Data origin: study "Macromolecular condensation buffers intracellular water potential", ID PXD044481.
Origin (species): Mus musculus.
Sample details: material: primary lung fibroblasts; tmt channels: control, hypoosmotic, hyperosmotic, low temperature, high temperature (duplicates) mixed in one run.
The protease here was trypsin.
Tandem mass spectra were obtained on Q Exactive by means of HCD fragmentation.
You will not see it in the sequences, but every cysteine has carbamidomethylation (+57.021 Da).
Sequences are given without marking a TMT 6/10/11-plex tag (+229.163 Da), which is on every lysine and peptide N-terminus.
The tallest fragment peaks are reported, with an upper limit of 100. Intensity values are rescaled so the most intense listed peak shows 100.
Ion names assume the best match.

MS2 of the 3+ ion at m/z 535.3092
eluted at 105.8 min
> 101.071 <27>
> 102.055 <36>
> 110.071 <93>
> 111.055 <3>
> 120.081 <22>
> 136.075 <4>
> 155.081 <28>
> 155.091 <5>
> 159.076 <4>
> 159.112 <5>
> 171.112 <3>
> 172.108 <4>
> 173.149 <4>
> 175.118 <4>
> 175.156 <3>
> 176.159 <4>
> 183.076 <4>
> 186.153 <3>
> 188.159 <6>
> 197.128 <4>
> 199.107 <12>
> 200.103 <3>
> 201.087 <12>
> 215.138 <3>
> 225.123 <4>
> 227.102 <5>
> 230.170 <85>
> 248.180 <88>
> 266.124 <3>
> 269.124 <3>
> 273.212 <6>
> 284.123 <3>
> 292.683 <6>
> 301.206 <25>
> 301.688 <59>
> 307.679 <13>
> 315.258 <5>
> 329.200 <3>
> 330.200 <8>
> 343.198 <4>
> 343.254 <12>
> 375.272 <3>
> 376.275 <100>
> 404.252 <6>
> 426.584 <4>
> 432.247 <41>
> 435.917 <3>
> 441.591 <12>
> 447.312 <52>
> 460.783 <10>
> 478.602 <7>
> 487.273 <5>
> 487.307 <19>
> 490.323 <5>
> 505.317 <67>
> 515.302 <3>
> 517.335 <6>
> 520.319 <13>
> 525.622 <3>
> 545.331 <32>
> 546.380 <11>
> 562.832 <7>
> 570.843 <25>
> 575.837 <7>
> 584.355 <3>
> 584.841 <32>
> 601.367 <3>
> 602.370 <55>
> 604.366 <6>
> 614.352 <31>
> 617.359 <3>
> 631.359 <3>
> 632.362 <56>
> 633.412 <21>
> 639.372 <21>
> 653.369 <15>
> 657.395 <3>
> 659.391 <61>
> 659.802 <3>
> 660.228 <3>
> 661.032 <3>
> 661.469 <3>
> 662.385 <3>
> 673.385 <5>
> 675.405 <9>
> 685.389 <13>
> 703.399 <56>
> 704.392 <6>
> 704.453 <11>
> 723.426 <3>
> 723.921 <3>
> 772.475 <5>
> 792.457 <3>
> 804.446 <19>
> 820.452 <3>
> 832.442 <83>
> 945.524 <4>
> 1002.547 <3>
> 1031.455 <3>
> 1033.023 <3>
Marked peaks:
y1 +K 376.275
y2 +E 505.317
y3 +P 602.370
y3++ 301.688
y4 +G 659.391
y4++ 330.200
y5 +L 772.475
b1 +A 301.206
b2 +M 432.247
b3 +L 545.331
b4 +S 632.362
b5 +A 703.399
b6 +E 832.442
b7 +L 945.524
b8 +G 1002.547
y2-H2O 487.307
y3-H2O 584.355
y3-H2O++ 292.683
b4-H2O 614.352
b5-H2O 685.389
a1 273.212
a2 404.252
a3 517.335
a4 604.366
a5 675.405
a6 804.446
GP internal 155.081
SA internal 159.076
LG internal 171.112
AE-H2O internal 183.076
PE-CO internal 199.107
AE internal 201.087
PE internal 227.102
GPE internal 284.123
Imm-E 102.055
intact tag 230.170
Top hit: AMLSAELGPEK, high
Modified residues: only the fixed ones; Monoisotopic mass: 1602.9057 Da; Intensity explained: 60%; Taxon: Mus musculus